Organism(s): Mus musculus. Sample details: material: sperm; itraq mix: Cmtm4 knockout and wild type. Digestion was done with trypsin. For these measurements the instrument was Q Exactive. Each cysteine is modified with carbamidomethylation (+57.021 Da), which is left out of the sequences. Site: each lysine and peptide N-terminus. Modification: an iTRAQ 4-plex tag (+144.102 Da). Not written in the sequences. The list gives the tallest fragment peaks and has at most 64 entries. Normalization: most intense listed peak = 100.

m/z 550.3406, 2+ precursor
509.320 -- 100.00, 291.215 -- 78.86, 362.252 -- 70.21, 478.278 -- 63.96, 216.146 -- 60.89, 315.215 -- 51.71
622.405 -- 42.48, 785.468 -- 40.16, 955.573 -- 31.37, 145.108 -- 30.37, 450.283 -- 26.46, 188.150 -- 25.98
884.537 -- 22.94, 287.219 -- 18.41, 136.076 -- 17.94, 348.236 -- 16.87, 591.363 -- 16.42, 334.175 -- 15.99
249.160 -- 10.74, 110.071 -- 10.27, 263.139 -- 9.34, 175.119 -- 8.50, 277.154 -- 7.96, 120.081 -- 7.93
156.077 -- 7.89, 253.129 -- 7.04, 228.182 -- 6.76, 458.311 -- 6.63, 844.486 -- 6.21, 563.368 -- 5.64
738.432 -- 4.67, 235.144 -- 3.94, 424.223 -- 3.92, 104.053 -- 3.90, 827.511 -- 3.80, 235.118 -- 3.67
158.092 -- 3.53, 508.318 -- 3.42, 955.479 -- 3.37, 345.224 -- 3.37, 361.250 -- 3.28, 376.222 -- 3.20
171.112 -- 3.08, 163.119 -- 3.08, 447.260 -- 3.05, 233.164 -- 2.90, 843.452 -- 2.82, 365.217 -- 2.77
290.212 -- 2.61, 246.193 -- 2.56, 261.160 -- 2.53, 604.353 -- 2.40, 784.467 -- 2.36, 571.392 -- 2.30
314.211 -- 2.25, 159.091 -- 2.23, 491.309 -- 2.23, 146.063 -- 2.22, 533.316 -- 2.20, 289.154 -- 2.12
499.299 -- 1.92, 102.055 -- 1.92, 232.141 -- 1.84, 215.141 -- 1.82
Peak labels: y1 +K = 291.215, y2 +A = 362.252, y3 +F = 509.320, y4 +I = 622.405, y5 +Y = 785.468, y6 +V = 884.537, b1 +A = 216.146, b2 +V = 315.215, b3 +Y = 478.278, b4 +I = 591.363, b5 +F = 738.432, y2-NH3 = 345.224, y3-H2O = 491.309, a1 = 188.150, a2 = 287.219, a3 = 450.283, a4 = 563.368, internal IF-CO = 233.164, internal VY-CO = 235.144, internal YI-CO = 249.160, internal IF = 261.160, internal VY = 263.139, internal YI = 277.154, internal VYI = 376.222, internal YIF = 424.223, immonium F = 120.081, immonium Y = 136.076, tag ion = 145.108
Likeliest peptide: AVYIFAK
Confidence in the match: 99%
PTMs: only the fixed ones | Chemical formula: C49[13C]6H86N10[15N]2O11 | Precursor mass error: -1.3 ppm